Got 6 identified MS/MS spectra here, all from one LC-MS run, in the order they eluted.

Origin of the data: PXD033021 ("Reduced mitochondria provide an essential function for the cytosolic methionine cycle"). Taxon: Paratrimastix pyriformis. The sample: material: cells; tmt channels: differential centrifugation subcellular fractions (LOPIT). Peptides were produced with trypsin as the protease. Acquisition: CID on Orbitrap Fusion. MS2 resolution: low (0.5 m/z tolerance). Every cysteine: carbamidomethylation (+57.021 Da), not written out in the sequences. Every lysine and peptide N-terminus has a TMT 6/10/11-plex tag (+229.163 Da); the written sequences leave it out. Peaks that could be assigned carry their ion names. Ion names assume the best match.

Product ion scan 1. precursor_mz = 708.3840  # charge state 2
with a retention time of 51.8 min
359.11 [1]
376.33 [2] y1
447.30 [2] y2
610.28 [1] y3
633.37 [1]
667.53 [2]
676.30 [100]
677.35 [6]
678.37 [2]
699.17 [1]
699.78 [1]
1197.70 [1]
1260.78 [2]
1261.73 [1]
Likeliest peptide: EM(ox)TAQYAK - highly likely
Modifications: oxidation on M2
Elemental formula: C56[13C]8H104N12[15N]2O19S
Share of listed intensity explained: 4%
Source protein: Narbonolide/10-deoxymethynolide synthase PikA1 (PAPYR_8948, A0ABQ8U9J5)
Position in protein: 3290-3297

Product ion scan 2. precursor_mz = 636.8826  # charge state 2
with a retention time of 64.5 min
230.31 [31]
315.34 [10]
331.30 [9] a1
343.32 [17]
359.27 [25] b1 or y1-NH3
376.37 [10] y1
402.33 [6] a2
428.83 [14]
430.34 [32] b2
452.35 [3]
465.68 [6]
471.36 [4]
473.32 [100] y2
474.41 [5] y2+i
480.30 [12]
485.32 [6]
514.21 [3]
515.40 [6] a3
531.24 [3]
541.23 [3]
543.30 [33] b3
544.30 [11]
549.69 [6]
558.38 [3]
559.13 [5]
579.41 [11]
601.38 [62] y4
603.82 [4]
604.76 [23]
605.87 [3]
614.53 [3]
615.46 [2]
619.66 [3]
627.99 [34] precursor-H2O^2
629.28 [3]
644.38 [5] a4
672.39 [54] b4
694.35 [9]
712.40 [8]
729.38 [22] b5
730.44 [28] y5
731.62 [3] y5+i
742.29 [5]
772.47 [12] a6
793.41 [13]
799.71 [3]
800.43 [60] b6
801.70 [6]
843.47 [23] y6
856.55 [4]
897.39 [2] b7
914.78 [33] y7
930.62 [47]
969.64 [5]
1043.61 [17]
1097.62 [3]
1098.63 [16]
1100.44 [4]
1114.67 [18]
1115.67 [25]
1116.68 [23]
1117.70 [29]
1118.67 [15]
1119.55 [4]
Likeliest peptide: EALEGAPK - almost certain
Modifications: only the fixed ones
Elemental formula: C51[13C]8H99N11[15N]2O17
Share of listed intensity explained: 56%
Source protein: Uncharacterized protein (PAPYR_9221, A0ABQ8U8V7)
Position in protein: 105-112

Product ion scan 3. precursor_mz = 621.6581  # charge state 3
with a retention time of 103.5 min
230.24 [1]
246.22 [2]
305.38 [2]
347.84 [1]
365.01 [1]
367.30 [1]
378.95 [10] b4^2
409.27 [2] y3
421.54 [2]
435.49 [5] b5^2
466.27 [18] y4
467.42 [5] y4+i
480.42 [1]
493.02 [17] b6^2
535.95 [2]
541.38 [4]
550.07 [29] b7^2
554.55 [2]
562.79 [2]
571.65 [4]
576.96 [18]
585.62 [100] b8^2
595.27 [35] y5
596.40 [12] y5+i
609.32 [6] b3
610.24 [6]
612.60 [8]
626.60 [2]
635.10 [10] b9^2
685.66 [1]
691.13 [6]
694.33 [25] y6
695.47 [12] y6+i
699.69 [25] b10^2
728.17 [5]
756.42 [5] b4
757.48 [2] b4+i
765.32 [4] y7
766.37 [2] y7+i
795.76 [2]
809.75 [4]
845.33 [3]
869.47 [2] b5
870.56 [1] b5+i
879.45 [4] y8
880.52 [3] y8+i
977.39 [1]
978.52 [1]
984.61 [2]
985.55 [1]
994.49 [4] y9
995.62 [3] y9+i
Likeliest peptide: HLEFLDNAVEGYAR - almost certain
Modifications: only the fixed ones
Elemental formula: C81[13C]4H128N21[15N]O25
Share of listed intensity explained: 80%
Source protein: Lupus La protein (PAPYR_6910, A0ABQ8UE43)
Position in protein: 240-253

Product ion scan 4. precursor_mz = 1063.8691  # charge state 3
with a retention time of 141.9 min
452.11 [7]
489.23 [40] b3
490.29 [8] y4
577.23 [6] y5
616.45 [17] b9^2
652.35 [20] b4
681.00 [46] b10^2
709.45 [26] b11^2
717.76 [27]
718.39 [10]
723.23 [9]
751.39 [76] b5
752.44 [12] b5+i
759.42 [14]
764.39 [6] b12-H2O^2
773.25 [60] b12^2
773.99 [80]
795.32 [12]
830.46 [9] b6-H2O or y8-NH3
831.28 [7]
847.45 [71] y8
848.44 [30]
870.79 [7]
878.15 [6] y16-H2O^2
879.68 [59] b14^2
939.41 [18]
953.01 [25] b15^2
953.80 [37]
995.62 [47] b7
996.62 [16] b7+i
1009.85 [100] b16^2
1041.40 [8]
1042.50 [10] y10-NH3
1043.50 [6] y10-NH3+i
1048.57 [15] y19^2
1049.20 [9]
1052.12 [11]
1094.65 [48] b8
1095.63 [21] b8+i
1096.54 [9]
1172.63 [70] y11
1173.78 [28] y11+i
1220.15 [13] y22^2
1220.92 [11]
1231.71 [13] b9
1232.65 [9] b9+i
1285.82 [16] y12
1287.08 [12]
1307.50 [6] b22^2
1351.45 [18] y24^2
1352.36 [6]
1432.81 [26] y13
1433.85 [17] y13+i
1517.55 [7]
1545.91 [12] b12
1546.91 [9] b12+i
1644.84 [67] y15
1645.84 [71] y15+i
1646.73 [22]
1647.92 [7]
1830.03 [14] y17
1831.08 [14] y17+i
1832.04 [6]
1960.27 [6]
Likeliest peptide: SGDYVPFVHEGQPDFILPDQAASIMAR - almost certain
Modifications: only the fixed ones
Elemental formula: C141[13C]4H218N35[15N]O43S
Share of listed intensity explained: 76%
Source protein: F-box domain-containing protein (PAPYR_3798, A0ABQ8ULK2)
Position in protein: 368-394

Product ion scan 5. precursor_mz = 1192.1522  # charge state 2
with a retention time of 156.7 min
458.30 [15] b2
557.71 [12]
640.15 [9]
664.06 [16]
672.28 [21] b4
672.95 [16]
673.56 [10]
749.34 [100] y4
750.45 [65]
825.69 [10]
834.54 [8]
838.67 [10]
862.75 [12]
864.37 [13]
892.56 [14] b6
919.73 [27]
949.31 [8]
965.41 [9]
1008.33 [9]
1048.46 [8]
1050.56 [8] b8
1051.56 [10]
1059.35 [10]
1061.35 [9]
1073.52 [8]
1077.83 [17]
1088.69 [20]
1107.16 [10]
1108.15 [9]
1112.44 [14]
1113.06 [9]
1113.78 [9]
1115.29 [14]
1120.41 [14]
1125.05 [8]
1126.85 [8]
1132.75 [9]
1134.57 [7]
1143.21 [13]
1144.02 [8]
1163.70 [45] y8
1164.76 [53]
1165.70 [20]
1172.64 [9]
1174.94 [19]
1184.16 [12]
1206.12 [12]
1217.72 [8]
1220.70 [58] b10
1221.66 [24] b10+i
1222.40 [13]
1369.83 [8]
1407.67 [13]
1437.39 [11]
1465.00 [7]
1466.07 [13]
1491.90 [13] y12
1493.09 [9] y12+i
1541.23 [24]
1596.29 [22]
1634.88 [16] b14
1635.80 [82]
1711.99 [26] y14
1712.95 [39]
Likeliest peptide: VEVDGYGTGLPFGIPFEK - almost certain
Modifications: only the fixed ones
Elemental formula: C107[13C]8H173N21[15N]2O31
Share of listed intensity explained: 30%
Source protein: tRNA (guanine(10)-N(2))-methyltransferase (PAPYR_4948, A0ABQ8UIU2)
Position in protein: 109-126

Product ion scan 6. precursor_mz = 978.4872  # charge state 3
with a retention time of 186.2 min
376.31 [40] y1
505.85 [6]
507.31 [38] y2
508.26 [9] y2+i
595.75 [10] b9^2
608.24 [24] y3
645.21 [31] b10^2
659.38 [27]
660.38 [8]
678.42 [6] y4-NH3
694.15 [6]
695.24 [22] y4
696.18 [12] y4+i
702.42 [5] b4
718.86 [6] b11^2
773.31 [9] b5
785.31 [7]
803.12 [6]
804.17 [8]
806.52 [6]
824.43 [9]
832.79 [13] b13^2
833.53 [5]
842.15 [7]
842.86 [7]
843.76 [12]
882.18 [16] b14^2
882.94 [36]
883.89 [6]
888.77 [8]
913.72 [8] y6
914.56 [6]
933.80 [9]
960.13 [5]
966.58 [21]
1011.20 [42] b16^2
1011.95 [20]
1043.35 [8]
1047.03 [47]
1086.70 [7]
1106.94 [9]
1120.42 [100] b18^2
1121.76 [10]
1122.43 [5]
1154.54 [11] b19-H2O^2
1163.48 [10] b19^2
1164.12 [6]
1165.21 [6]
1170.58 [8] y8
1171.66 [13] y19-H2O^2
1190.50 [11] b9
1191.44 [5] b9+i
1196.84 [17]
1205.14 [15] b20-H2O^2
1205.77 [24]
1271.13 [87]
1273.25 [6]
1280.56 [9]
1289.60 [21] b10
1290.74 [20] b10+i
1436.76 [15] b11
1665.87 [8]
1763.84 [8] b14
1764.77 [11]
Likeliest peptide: DQTQADCAAVFDLVQEAFSTMK - almost certain
Modifications: only the fixed ones
Elemental formula: C121[13C]8H203N29[15N]2O42S2
Share of listed intensity explained: 52%
Source protein: GNAT family N-acetyltransferase (PAPYR_6172, A0ABQ8UJT6)
Position in protein: 8-29